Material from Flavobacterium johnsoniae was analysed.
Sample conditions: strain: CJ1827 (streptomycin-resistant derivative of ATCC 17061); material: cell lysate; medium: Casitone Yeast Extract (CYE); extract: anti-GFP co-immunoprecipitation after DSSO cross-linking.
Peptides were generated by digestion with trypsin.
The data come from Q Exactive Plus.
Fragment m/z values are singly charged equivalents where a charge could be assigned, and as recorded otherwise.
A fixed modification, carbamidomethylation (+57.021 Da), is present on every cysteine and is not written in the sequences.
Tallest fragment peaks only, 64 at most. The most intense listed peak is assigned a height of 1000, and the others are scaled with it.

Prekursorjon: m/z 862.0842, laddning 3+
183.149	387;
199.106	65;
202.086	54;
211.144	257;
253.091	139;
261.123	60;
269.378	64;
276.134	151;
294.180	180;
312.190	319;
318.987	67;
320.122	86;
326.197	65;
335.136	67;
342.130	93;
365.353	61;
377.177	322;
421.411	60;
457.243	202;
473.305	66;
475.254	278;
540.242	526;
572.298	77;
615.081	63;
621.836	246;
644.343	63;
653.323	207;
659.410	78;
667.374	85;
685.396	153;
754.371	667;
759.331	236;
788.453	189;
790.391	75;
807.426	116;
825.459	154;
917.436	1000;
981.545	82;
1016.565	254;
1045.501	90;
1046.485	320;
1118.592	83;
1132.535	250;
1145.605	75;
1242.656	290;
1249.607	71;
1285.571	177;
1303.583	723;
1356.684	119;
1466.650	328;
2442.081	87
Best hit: PITYPIGTFQYGNSQYTLYSDR, probability 99%
Mods: none
Theoretical neutral mass: 2583.2282 Da
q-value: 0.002
Protein match: TonB-dependent receptor, plug (Fjoh_1438, A5FJZ8)
Location: 829-850
Measured neutral mass: 2583.231 Da
Assigned peaks:
a2 183.15
b2 211.14
int YP 261.12
int FQ 276.13
b3-H2O 294.18
b3 312.19
int YGN 335.14
y3 377.18
b4-H2O 457.24
b4 475.25
y4 540.24
b5 572.30
int PIGTFQ 644.34
y5 653.32
b6-H2O 667.37
b6 685.40
y6 754.37
b8-H2O 825.46
y7 917.44
y8 1045.50
y18-H2O++ 1046.49
b10 1118.59
y9 1132.54
y11-H2O 1285.57
y11 1303.58
y12 1466.65